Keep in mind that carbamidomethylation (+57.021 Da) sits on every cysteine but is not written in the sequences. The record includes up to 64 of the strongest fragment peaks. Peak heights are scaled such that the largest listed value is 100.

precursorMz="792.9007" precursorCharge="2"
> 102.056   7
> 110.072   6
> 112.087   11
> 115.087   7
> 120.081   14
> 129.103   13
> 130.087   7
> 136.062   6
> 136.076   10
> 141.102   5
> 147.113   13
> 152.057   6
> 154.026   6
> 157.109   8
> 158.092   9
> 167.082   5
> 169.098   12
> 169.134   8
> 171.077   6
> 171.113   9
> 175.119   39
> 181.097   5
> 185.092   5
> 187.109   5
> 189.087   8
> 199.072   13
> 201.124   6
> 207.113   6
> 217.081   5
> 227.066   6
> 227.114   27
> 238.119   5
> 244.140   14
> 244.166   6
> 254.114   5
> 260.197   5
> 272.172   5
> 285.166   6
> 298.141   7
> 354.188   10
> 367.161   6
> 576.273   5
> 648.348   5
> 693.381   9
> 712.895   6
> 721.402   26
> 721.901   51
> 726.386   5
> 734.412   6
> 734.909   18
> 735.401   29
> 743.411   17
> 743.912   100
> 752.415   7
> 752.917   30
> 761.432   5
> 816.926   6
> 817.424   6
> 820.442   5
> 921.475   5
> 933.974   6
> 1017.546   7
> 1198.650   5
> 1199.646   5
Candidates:
  RQS(ph)IVTATPAFGTR - 85%
  something unlisted - 15%
Monoisotopic mass: 1583.7821 Da | Precursor error: +3.0 ppm | Bond coverage: 5 of 13 | Species: Neurospora crassa | Measured neutral mass: 1583.787 Da | Order not fixed by the main ion series: R1-Q2, S3-V5, A7-T8, P9-T13
Fragment annotation:
* 743.912 = precursor-H3PO4(2+)
* 175.119 = y1
* 120.081 = imm. F
* 112.087 = imm. R-NH3
* 354.188 = b3-H3PO4
* 158.092 = y1-NH3
* 157.109 = y1-H2O
* 285.166 = b2
* 921.475 = y9
* 648.348 = y6
* 820.442 = y8

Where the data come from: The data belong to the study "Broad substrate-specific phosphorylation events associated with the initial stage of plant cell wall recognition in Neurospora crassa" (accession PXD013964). The material is from Neurospora crassa. Conditions of this sample: strain: FGSC 2489; genotype: wild type; medium: Vogel's salts, pre-grown on 2% sucrose; treatment: D-xylose; dose: 2 mM; time: 2 minute; extract: IMAC phosphopeptide enrichment. The digest was prepared with trypsin. MS/MS acquired on Q Exactive.